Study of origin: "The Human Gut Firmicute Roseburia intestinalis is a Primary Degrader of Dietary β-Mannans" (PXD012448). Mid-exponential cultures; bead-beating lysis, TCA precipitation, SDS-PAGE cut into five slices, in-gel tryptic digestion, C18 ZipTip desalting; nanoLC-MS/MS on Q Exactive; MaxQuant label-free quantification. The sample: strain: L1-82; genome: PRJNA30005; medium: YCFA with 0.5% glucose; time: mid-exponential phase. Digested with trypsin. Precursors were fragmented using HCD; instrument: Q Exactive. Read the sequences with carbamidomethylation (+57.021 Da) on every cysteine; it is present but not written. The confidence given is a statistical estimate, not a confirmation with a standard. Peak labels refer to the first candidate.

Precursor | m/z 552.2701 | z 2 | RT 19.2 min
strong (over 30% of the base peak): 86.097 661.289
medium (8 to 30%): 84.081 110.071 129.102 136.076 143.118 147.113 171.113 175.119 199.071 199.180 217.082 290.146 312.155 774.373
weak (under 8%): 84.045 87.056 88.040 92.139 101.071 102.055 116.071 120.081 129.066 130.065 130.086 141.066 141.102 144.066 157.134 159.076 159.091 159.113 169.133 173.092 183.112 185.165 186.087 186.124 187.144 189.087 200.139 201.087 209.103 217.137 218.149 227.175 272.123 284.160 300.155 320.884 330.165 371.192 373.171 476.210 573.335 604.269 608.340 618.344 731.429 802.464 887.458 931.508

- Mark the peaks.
  175.119 is y1 +R | 290.146 is y2 +D | 476.210 is y4 +AD | 604.269 is y5 +Q | 661.289 is y6 +G | 774.373 is y7 +I | 887.458 is y8 +L | 217.082 is b2 +DT | 330.165 is b3 +L | 199.071 is b2-H2O | 312.155 is b3-H2O | 88.040 is a1 | 189.087 is a2 | 143.118 is IG-CO internal | 171.113 is IG internal | 186.087 is GQ internal | 199.180 is LI-CO internal | 227.175 is LI internal | 84.045 is Imm-Q-NH3 | 86.097 is Imm-L/I | 101.071 is Imm-Q

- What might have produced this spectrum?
  1. DTLIGQADDR, probability 99%

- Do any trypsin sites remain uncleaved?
  No, none.

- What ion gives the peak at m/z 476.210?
  m/z 476.210 corresponds to y4, i.e. the last 4 residues (ADDR), charge 1+.

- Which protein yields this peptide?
  Iron hydrogenase 1 (RIL182_02332, A0AAQ2Z6R5), residues 454 to 463 (not unique: other genes encoding it, 1).

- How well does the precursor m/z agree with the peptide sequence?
  The m/z calculates to 552.2700, so the error is +0.2 ppm.